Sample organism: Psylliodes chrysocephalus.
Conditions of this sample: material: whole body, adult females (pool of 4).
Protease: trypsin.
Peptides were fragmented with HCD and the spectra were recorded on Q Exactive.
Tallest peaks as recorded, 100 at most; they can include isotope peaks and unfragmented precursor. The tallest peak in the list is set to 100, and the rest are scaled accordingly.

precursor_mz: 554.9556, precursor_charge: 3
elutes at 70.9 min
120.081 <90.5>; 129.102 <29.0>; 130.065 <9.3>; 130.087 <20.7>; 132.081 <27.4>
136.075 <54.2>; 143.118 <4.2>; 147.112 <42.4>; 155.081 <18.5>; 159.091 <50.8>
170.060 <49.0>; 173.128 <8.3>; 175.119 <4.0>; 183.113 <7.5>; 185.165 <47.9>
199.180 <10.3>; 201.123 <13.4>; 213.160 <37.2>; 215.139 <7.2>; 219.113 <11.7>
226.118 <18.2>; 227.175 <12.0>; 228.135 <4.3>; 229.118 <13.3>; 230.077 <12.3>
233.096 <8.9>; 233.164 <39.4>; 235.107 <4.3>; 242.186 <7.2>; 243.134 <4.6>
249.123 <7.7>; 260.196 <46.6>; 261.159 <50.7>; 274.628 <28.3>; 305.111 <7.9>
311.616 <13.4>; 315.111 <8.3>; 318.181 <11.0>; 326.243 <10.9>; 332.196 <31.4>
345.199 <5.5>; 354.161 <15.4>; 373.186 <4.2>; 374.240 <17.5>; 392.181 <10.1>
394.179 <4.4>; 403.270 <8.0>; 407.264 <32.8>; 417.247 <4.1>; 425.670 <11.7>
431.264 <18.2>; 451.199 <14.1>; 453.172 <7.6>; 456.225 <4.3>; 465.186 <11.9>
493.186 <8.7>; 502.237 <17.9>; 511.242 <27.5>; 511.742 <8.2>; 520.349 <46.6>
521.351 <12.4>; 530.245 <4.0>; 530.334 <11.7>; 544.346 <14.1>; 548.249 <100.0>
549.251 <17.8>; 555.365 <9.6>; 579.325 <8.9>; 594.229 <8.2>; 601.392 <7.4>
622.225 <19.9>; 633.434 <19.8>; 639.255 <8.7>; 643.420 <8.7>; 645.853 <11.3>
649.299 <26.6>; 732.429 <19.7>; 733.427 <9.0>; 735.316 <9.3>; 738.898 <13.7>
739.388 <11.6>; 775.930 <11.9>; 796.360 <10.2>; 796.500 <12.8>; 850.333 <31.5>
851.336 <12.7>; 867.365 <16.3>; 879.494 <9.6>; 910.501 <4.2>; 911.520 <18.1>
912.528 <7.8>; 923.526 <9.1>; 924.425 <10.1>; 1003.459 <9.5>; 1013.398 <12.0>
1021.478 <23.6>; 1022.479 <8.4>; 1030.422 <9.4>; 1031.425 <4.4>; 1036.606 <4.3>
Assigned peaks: y1+ = 147.112, y2+ = 260.196, y3+ = 407.264, y4+ = 520.349, y5+ = 633.434, y6+ = 796.500, y7+ = 911.520, y10++ = 645.853, y12++ = 738.898, b5+ = 639.255, b7+ = 867.365, b8+ = 1030.422, y1-H2O+ = 129.102, y1-NH3+ = 130.087, y2-H2O+ = 242.186, int. ILF = 374.240, int. IDY = 392.181, int. GEHE = 453.172, imm F = 120.081, imm Y = 136.075, imm W = 159.091, y4+ isotope = 521.351, y7+ isotope = 912.528, b8+ isotope = 1031.425
Peptide: WGEHEIDYILFLK
Estimated probability: 99%
PTMs: none
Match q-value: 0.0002
Protein's organism: Psylliodes chrysocephalus
Residues the ladder does not order: G2-E3, H4-E5